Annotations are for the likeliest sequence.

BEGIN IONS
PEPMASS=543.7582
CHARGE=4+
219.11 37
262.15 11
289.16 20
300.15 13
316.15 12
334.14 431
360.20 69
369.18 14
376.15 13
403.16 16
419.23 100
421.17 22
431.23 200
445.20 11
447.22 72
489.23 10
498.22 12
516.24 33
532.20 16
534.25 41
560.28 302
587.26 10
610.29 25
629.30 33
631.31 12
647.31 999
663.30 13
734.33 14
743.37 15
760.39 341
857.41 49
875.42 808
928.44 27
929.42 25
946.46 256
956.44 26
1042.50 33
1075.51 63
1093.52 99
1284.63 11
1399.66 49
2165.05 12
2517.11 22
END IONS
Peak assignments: y5 (610.29); b8 (929.42); b9 (1042.50); b11 (1284.63); b12 (1399.66)
Possible peptides:
1) HLHSTHSELLEDYYQSGR (90%)
Modifications: none
Precursor error: +0.2 ppm
Explained intensity: 3%
Backbone bonds with an ion: 5 of 17
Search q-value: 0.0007
Source protein: ATP-binding cassette sub-family D member 3 (Abcd3, P55096)
Measured neutral mass: 2171.004 Da
Residues whose order the peaks leave open: H1-E8, L10-E11, Y14-R18

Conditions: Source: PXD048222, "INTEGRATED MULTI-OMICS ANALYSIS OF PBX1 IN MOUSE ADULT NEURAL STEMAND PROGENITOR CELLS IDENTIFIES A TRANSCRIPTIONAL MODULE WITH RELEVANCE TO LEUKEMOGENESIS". Origin (species): Mus musculus. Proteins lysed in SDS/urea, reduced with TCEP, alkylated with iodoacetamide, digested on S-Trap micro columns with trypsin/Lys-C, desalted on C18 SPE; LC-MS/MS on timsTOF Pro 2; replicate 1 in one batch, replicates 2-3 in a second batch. The enzyme used for digestion was trypsin. Mass spectrometer: timsTOF Pro 2. Note that fragments of known charge are reported as if singly charged.